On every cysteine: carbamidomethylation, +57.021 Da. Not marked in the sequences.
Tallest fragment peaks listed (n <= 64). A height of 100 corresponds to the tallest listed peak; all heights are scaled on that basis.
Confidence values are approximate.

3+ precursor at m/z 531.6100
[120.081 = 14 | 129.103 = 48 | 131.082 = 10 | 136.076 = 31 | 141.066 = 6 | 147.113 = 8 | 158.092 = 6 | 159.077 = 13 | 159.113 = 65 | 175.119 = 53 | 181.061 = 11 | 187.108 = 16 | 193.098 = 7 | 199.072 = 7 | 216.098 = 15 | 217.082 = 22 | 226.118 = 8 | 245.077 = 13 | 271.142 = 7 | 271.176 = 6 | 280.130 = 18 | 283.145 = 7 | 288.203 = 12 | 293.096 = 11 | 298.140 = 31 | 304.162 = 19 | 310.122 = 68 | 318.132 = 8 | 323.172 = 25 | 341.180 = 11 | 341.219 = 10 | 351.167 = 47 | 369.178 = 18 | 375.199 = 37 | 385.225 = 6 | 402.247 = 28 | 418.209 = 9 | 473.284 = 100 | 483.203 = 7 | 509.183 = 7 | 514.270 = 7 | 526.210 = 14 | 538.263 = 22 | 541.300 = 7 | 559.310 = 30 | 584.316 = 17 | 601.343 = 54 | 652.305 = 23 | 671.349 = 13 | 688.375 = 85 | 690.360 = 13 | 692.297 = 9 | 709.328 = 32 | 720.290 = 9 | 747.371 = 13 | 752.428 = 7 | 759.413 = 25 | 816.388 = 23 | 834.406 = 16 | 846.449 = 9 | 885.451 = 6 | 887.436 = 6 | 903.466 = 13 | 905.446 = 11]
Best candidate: KITSEMGSASQANIR (high)
PTMs: none
Calculated mass: 1591.7988 Da
Precursor mass error: +5.9 ppm
Cleavages seen: 10 of 14
Protein match: HEAT repeat-containing protein 1 (HEATR1, Q9H583)
Taxon: Homo sapiens
Precursor neutral mass: 1591.808 Da
Peak identities: y1 +R (175.119), y2 +I (288.203), y3 +N (402.247), y4 +A (473.284), y5 +Q (601.343), y6 +S (688.375), y7 +A (759.413), y8 +S (846.449), y9 +G (903.466), b5 (559.310), b7 +MG (747.371), b8 +S (834.406), b9 +A (905.446), y1-NH3 (158.092), y2-NH3 (271.176), y3-NH3 (385.225), y5-NH3 (584.316), y6-NH3 (671.349), y9-H2O (885.451), b5-H2O (541.300), b8-H2O (816.388), b9-H2O (887.436), int(SA-CO) (131.082), int(SA-H2O) (141.066), int(SA) (159.077), int(SE-H2O) (199.072), int(SQ) (216.098), int(SE) (217.082), int(TSE) (318.132)

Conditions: Organism: Homo sapiens. Fragmentation type: HCD.